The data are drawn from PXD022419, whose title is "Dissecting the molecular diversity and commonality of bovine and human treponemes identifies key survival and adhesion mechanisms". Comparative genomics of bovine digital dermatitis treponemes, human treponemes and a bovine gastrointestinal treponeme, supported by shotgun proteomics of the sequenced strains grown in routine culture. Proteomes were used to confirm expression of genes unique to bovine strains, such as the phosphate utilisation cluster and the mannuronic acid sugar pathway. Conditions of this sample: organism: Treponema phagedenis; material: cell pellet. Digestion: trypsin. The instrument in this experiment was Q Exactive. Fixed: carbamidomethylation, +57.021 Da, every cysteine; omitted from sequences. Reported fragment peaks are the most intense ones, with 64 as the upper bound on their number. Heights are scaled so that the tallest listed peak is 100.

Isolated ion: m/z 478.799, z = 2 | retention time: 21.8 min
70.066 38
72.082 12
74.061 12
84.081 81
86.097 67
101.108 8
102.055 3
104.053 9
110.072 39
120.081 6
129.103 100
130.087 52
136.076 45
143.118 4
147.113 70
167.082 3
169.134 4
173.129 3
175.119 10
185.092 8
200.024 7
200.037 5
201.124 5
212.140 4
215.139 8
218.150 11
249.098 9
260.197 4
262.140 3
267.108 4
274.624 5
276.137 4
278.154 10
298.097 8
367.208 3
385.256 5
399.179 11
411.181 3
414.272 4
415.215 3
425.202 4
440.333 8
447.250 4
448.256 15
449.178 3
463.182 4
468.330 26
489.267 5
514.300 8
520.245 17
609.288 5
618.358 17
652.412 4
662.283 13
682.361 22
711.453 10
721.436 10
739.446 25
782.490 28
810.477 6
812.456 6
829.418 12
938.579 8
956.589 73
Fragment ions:
| m/z | ion |
|---|---|
| 70.07 | Imm-P |
| 72.08 | Imm-V |
| 84.08 | Imm-K-NH3 |
| 86.10 | Imm-L/I |
| 101.11 | Imm-K |
| 129.10 | y1-H2O |
| 130.09 | y1-NH3 |
| 147.11 | y1 |
| 201.12 | y2-NH3 |
| 218.15 | y2 |
| 440.33 | a4 |
| 468.33 | b4 |
| 489.27 | y5 |
| 652.41 | b6 |
| 711.45 | a7 |
| 721.44 | b7-H2O |
| 739.45 | b7 |
| 782.49 | a8 |
| 810.48 | b8 |
| 956.59 | precursor |
Ranking: {"RVVLPSSAK": "99%"}
Mods: none
Formula: C42H77N13O12
Calculated monoisotopic mass: 955.5815 Da
Cleavages seen: 4 of 8
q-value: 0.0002
Residues whose order the peaks leave open: R1-L4, P5-S6
Probably co-isolated: HCLHGGYPSYDK, charge 3, m/z 478.55; its peaks: y2 262.14, b2 298.10, b3 411.18, y3 425.20, y5 609.29, b6 662.28